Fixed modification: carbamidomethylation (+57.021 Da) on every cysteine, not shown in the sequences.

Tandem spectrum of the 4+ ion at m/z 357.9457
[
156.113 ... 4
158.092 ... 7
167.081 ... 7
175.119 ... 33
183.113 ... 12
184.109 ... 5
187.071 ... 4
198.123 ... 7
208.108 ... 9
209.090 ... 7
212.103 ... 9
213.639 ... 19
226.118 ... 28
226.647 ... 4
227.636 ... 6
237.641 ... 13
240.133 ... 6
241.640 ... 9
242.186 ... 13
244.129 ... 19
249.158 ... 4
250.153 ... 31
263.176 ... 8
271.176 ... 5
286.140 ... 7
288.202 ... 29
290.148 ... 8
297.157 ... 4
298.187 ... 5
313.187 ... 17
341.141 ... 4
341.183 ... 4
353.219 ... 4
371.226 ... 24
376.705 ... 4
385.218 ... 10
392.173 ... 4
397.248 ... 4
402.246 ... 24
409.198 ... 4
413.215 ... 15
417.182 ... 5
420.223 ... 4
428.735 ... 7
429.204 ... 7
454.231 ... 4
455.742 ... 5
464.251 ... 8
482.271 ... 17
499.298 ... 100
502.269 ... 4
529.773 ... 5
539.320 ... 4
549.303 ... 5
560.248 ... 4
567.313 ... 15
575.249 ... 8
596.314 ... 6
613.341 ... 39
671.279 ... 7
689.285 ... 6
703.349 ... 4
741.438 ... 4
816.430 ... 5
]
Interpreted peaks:
499.298 → y4+
613.341 → y5+
175.119 → y1+
250.153 → y4++
288.202 → y2+
371.226 → b3+
402.246 → y3+
244.129 → internal DK
482.271 → y4-NH3+
242.186 → b2+
385.218 → y3-NH3+
212.103 → internal NP
241.640 → y4-NH3++
464.251 → y8++
158.092 → y1-NH3+
428.735 → y7++
596.314 → y5-NH3+
271.176 → y2-NH3+
816.430 → b7+
455.742 → y8-NH3++
184.109 → internal NP-CO
529.773 → y9++
741.438 → y6+
502.269 → b4+
353.219 → b3-H2O+
187.071 → internal AD
420.223 → y7-NH3++
Ranking:
* LKEMADKNPNLR	0.99
Modifications: none
Chemical formula: C60H105N19O19S
Calculated monoisotopic mass: 1427.7555 Da
Mass error: -1.2 ppm
Explained intensity: 60%
Observed mass: 1427.754 Da

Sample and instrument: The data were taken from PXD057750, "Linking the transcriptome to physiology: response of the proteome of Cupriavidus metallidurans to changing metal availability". Organism of origin: Cupriavidus metallidurans CH34. Sample conditions: medium: Tris-buffered mineral salt medium with sodium gluconate. The digestion used trypsin. Spectra from Orbitrap Exploris 480, fragmentation method HCD.